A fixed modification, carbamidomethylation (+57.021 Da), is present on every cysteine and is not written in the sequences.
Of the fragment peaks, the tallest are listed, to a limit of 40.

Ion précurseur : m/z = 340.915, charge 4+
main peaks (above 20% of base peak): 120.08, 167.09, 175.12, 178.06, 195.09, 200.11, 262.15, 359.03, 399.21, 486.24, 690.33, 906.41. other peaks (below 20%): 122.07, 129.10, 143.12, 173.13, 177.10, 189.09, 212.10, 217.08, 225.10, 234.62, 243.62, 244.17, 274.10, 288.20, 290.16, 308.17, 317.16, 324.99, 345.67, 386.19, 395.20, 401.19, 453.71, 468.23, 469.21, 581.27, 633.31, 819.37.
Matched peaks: {"F immonium": 120.08, "GH-28 internal": 167.09, "y1": 175.12, "a2": 177.10, "SE-28 internal": 189.09, "GH internal": 195.09, "y3^2": 200.11, "SE internal": 217.08, "SH internal": 225.10, "y4-18^2": 234.62, "y4^2": 243.62, "y2": 262.15, "SEG internal": 274.10, "GHL internal": 308.17, "y5^2": 317.16, "y6^2": 345.67, "y10^3": 386.19, "GHLS internal": 395.20, "y3": 399.21, "y7-18^2": 401.19, "y8^2": 453.71, "y4-18": 468.23, "y4-17": 469.21, "y4": 486.24, "y5": 633.31, "y6": 690.33, "y7": 819.37, "y8": 906.41}
Likeliest peptide: FGHLSEGFSHSR (0.99)
Theoretical neutral mass: 1359.6320 Da
Intensity explained: 80%
Protein's organism: Homo sapiens
Precursor neutral mass: 1359.631 Da
Stretches of unproven order: F1-G2, H3-L4

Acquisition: Sample organism: Homo sapiens. Conditions of this sample: clinical group: histologically normal; time: adult; material: CD4+ T cells; extract: basic reversed-phase peptide fractionation; method: basic reversed-phase fractionation, LTQ Orbitrap Elite; fraction: 24. Fragment ions were generated by HCD.